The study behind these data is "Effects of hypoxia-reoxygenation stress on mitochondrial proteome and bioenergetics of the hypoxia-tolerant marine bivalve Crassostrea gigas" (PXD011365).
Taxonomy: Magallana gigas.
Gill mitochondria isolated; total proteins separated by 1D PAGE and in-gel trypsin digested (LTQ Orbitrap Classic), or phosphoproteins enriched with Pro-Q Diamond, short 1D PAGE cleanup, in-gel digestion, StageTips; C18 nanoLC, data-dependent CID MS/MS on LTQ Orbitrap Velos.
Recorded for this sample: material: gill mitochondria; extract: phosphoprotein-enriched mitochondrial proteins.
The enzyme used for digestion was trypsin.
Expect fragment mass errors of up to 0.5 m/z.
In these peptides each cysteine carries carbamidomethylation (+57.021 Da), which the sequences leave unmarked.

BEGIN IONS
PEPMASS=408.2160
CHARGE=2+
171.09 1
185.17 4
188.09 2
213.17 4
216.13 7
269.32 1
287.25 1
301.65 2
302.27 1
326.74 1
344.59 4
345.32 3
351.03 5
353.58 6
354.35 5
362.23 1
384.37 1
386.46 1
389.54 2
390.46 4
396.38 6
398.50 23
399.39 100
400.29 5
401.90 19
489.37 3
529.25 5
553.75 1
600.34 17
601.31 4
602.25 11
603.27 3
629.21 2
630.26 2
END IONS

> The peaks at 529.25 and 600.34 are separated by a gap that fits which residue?
Observed difference: 71.09. Matching residue: alanine (A). Residue mass: 71.04.

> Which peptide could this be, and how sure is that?
NTADGPLK
Posterior probability: 0.98

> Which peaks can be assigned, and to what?
529.25 -> y5, 600.34 -> y6 +A, 216.13 -> b2 +NT, 401.90 -> b4 +AD, 399.39 -> prec-H2O^2+, 601.31 -> y6 M+1

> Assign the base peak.
m/z 399.39 represents prec-H2O^2+, namely the whole peptide after loss of water.